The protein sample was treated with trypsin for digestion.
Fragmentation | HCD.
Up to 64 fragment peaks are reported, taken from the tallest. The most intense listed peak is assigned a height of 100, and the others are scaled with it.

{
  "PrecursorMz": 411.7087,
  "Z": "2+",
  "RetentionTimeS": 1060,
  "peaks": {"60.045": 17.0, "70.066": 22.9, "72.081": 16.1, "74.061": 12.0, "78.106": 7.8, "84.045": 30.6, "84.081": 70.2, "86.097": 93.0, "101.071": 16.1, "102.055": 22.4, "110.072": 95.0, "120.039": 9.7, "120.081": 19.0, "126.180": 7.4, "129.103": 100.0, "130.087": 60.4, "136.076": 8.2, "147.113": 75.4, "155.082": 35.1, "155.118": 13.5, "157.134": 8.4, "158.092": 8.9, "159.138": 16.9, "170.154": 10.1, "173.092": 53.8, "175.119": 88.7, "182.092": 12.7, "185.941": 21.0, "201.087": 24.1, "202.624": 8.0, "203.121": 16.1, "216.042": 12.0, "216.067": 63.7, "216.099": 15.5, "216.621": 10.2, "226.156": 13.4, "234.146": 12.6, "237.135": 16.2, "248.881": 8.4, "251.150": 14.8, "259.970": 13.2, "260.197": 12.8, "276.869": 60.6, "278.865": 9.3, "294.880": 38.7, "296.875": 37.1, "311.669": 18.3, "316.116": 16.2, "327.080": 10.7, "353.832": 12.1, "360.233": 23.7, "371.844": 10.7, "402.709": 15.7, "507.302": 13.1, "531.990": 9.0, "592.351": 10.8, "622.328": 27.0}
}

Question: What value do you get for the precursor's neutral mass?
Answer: Taking the proton mass 1.00728 off the m/z and then multiplying by 2 gives 821.403 Da.

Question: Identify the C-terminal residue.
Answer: Arginine, symbol R.

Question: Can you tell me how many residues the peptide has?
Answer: Peptide length = 7 residues.

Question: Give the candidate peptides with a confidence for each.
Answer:
1. AEDFGKR (very likely, 85%)

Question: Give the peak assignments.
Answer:
84.045 → imm. E-H2O
84.081 → imm. K-NH3
102.055 → imm. E
120.081 → imm. F
158.092 → y1-NH3
173.092 → a2
175.119 → y1
201.087 → b2
311.669 → y5^2
316.116 → b3
360.233 → y3
402.709 → prec-H2O^2
507.302 → y4
622.328 → y5

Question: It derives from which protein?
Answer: Endoplasmic reticulum mannosyl-oligosaccharide 1,2-alpha-mannosidase (Man1b1, A2AJ15), residues 314 to 320.

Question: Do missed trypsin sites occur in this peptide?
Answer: 1, located after K6.

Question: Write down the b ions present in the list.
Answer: b2 and b3.

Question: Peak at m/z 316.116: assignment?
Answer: The ion b3 accounts for m/z 316.116: the first 3 residues (AED), charge 1+.